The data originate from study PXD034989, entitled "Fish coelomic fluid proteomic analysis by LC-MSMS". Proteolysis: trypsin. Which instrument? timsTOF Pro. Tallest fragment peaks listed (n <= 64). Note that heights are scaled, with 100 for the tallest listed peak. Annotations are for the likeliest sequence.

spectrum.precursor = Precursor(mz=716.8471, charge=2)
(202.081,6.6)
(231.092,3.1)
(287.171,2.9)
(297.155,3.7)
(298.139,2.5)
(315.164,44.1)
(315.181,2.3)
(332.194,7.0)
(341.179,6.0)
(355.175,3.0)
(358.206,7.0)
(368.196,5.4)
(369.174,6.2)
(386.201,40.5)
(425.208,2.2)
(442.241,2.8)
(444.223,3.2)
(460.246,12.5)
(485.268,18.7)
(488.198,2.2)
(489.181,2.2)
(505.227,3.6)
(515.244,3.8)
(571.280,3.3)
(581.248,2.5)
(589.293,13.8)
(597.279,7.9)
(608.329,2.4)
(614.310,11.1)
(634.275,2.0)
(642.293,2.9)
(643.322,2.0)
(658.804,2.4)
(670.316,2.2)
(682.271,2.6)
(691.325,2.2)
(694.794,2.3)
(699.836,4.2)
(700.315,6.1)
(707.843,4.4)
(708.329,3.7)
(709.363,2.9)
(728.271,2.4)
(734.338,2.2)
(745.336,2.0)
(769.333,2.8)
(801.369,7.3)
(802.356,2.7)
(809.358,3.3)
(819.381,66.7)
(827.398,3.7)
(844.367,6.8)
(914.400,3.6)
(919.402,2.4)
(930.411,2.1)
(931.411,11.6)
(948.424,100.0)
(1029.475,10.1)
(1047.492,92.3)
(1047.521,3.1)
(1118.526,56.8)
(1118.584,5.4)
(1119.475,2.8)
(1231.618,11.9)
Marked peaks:
332.194: y3 +QGK
460.246: y4 +Q
589.293: y5 +E
819.381: y7 +TE
948.424: y8 +E
1047.492: y9 +V
1118.526: y10 +A
1231.618: y11 +L
202.081: b2 +SN
315.164: b3 +L
386.201: b4 +A
485.268: b5 +V
614.310: b6 +E
442.241: y4-H2O
571.280: y5-H2O
700.315: y6-H2O
801.369: y7-H2O
802.356: y7-NH3
930.411: y8-H2O
1029.475: y9-H2O
515.244: y9-H2O++
297.155: b3-H2O
298.139: b3-NH3
368.196: b4-H2O
369.174: b4-NH3
597.279: b6-NH3
287.171: a3
358.206: a4
707.843: precursor-H2O++
708.329: precursor-NH3++
488.198: internal-TEEQ
489.181: internal-ETEE
Likeliest peptide: SNLAVETEEQQGK, probability 99%
Calculated monoisotopic mass: 1431.6842 Da
Mass error: -3.1 ppm
Intensity explained: 84%
Bonds covered: 8 of 12
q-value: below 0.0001
Protein match: C3/C5 convertase (LOC113038496, A0A6P6IVN0)
Residues: 233-245
Precursor neutral mass: 1431.680 Da
Order not fixed by the main ion series: S1-N2, T7-E8, Q11-K13